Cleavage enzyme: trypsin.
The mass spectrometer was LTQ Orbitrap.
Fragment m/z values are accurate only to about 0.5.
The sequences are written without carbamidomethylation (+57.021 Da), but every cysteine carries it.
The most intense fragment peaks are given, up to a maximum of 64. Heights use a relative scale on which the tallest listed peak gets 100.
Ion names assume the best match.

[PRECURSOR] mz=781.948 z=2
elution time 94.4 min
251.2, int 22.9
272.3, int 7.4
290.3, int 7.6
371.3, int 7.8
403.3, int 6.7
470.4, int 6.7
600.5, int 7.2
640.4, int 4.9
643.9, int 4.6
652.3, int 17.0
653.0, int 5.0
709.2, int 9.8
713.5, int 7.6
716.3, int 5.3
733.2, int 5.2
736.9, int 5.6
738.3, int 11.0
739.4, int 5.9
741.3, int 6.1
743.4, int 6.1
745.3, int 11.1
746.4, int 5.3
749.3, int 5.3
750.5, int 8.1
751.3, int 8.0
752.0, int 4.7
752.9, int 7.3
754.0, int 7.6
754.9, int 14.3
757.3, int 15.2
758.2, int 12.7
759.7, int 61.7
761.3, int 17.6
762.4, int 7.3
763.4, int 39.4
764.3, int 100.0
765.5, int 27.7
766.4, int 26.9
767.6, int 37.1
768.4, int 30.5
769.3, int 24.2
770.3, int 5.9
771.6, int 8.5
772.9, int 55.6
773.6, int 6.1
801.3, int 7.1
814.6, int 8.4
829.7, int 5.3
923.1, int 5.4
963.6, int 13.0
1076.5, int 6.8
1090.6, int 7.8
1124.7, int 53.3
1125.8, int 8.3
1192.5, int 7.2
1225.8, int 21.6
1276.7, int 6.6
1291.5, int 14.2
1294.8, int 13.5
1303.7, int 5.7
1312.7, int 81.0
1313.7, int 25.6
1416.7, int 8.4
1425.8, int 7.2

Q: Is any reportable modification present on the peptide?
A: Modifications to report: none.

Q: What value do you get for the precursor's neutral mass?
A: Evaluating 2 × (m/z − 1.00728) gives 1561.881 Da.

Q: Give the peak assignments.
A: y_5+ at 600.5; y_6+ +L at 713.5; y_10+ at 1124.7; y_11+ +T at 1225.8; y_12+ +S at 1312.7; y_13+ +L at 1425.8; b_2+ +HL at 251.2; b_9+ at 963.6; b_10+ +L at 1076.5; b_12+ +NL at 1303.7; b_12++ at 652.3; b_13+ +I at 1416.7; b_13++ at 709.2; y_4-NH3+ at 470.4; y_7-NH3+ at 767.6; y_12-H2O+ at 1294.8; b_7-H2O+ at 761.3; precursor-H2O++ at 772.9; y_10+ M+1 at 1125.8; y_12+ M+1 at 1313.7

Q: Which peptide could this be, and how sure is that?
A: HLSTPQDALLNLIK
Assignment confidence: 99%